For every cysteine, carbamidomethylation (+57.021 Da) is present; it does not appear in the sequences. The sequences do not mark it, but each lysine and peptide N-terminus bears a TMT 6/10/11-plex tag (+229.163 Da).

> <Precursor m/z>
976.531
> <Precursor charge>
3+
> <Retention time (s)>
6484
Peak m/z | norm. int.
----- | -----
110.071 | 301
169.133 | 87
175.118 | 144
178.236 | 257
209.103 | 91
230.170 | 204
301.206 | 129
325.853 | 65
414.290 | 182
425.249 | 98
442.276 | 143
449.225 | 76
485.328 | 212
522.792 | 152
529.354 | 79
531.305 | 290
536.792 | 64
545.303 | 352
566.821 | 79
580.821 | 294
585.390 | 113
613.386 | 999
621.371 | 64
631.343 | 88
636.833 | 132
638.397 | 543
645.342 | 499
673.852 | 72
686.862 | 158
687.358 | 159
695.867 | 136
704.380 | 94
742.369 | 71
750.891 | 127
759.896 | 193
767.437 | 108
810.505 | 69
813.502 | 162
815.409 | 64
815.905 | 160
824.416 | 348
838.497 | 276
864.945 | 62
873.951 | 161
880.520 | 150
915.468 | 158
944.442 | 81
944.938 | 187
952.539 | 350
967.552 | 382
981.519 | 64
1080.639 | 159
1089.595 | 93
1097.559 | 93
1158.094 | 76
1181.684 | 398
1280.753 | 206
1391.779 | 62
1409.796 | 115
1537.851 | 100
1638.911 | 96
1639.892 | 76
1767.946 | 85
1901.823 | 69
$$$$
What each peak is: 175.118 = y1 +R | 442.276 = y4 +PVA | 638.397 = y6 +PV | 767.437 = y7 +E | 880.520 = y8 +L | 967.552 = y9 +S | 1080.639 = y10 +L | 1181.684 = y11 +T | 1280.753 = y12 +V | 1409.796 = y13 +E | 1537.851 = y14 +Q | 1638.911 = y15 +T | 1767.946 = y16 +E | 1158.094 = y21(2+) | 301.206 = b1 +A | 414.290 = b2 +I | 485.328 = b3 +A | 613.386 = b4 +Q | 838.497 = b6 +PQ | 952.539 = b7 +N | 1089.595 = b8 +H | 545.303 = b8(2+) | 580.821 = b9(2+) +A | 645.342 = b10(2+) +E | 695.867 = b11(2+) +T | 759.896 = b12(2+) +Q | 824.416 = b13(2+) +E | 873.951 = b14(2+) +V | 425.249 = y4-17 | 621.371 = y6-17 | 1391.779 = y13-18 | 536.792 = b8-17(2+) | 636.833 = b10-17(2+) | 686.862 = b11-18(2+) | 687.358 = b11-17(2+) | 750.891 = b12-18(2+) | 815.409 = b13-18(2+) | 815.905 = b13-17(2+) | 864.945 = b14-18(2+) | 915.468 = b15-18(2+) | 585.390 = a4 | 810.505 = a6 | 209.103 = internal HA | 110.071 = immonium H | 230.170 = whole tag
Assignment: AIAQPQNHAETQEVTLSLEPVPVAR
ID confidence: 99%
Next best: -
Protein: Ig-like domain-containing protein (NECTIN2, A0ABI7Y602)
Taxon: Felis catus
Residues the ladder does not order: P5-Q6, P20-V21, P22-A24

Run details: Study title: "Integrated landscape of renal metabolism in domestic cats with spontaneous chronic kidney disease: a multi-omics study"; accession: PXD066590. The sample originates from Felis catus. Sample conditions: material: kidney cortex. The sample was digested using trypsin. What were the spectra measured on? Orbitrap Fusion Lumos.